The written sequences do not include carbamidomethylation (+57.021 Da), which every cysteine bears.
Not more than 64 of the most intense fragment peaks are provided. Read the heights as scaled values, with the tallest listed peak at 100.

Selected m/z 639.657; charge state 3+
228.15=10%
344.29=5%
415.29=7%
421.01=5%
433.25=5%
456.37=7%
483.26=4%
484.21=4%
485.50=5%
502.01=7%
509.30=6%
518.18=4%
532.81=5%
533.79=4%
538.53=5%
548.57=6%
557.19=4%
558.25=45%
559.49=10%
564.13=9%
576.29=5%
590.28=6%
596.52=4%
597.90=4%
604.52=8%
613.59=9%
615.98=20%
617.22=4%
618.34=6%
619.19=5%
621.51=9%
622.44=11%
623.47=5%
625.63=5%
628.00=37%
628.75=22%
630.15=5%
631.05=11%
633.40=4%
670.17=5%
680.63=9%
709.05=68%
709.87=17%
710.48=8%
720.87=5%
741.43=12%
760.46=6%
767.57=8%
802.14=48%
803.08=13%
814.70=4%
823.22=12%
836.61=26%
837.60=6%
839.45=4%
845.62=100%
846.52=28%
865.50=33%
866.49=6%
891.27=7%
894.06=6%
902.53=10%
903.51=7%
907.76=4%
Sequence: LNSWGEINTQNRDTIR (confidence 0.99)
PTMs: none
Formula: C80H129N27O28
Calculated monoisotopic mass: 1915.9500 Da
Matched intensity: 45%
Protein match: NAD(P)H oxidase (H2O2-forming) (A0A8W8MSM9)
Position in protein: 504-519
Protein's organism: Magallana gigas
Neutral mass: 1915.949 Da
Stretches of unproven order: L1-N2, I7-T9, Q10-R16
Annotated peaks: 902.53 y7 | 615.98 y10 2+ | 680.63 y11 2+ | 709.05 y12 2+ | 802.14 y13 2+ | 845.62 y14 2+ | 564.13 y14 3+ | 228.15 b2 | 558.25 b5 | 836.61 y14-H2O 2+ | 483.26 b4-H2O | 484.21 b4-NH3

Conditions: The analysed material came from Magallana gigas. The proteins had been digested by trypsin. MS2 resolution: low (0.5 m/z tolerance).